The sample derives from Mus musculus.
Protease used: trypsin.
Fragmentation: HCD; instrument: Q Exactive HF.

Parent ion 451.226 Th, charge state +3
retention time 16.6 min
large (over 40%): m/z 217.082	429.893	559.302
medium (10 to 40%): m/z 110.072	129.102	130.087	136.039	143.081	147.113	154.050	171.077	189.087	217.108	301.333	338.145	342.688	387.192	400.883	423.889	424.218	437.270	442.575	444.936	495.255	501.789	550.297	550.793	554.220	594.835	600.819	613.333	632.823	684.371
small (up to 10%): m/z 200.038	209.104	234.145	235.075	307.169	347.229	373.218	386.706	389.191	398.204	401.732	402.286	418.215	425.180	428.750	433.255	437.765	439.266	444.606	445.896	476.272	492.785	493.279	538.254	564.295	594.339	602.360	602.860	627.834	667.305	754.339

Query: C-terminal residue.
It is lysine (K).

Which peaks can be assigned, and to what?
147.113	y_1 +K
402.286	y_3 +RV
437.270	y_7^2
501.789	y_8^2 +E
559.302	y_9^2 +D
632.823	y_10^2 +M[+15.9949]
235.075	b_2 +SM[+15.9949]
129.102	y_1-H2O
130.087	y_1-NH3
428.750	y_7-NH3^2
492.785	y_8-H2O^2
493.279	y_8-NH3^2
550.297	y_9-H2O^2
550.793	y_9-NH3^2
600.819	y_10-CH4SO^2
171.077	b_2-CH4SO
429.893	p-CH4SO^3

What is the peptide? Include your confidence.
SM[+15.9949]DESRLDRVK
Confidence: 0.99

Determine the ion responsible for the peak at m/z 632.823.
The m/z 632.823 peak is y_10^2, meaning the last 10 residues (MDESRLDRVK), charge 2+.

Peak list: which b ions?
b2.

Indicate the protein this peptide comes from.
Ras/Rap GTPase-activating protein SynGAP (Syngap1, F6SEU4), residues 1183 to 1193.

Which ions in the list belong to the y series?
y1, y3, y7, y8, y9 and y10.